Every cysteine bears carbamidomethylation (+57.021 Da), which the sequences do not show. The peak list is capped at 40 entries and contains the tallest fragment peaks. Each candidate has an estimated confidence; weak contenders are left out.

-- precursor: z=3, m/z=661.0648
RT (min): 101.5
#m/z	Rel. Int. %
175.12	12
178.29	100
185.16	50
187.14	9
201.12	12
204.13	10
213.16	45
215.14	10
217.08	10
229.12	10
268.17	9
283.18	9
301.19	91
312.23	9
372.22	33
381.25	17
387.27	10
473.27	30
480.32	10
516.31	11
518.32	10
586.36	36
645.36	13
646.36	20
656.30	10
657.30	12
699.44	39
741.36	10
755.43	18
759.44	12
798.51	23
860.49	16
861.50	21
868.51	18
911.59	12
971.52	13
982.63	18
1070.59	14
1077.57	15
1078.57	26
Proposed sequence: IVVSVAADIMALVLLTAPGK
Assignment confidence: firm, 99%
Modifications: none; Matched intensity: 62%; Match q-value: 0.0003; Source protein: Glycine dehydrogenase (decarboxylating) (gcvP, Q8XD33); Position in protein: 241-260; Neutral mass: 1980.173 Da; Order taken from the database: I1-V2, S4-D8, G19-K20
Labelled peaks: a2 (185.16) | int LT-CO (187.14) | int DI-CO (201.12) | y2 (204.13) | b2 (213.16) | int LT (215.14) | int DI (229.12) | y3-H2O (283.18) | y3 (301.19) | b3 (312.23) | y4 (372.22) | b4-H2O (381.25) | y5 (473.27) | b5-H2O (480.32) | y6 (586.36) | y7 (699.44) | b8 (755.43) | y8 (798.51) | b9 (868.51) | y9 (911.59) | y10 (982.63) | b11 (1070.59)

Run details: This sample is of Escherichia coli origin. Anti-FLAG pulldown with TEV elution; sulfo-SDA crosslinking (50-1000 µM) with UV stimulation at 365 nm; LysC/trypsin digestion; Superdex peptide SEC fractionation; nanoLC on 50 cm EASY-Spray C18; Orbitrap Fusion Lumos DDA with HCD; xiSEARCH. The sample: run type: fraction series; strain: K12; material: affinity pull-down eluate from cell lysate; genotype: SPA-tagged yacL; treatment: anti-FLAG pull-down, bait YacL; extract: sulfo-SDA crosslinked tryptic peptides, peptide size exclusion fraction; fraction: SEC fraction 07. For digestion, trypsin was used. The mass spectrometer was Orbitrap Fusion Lumos.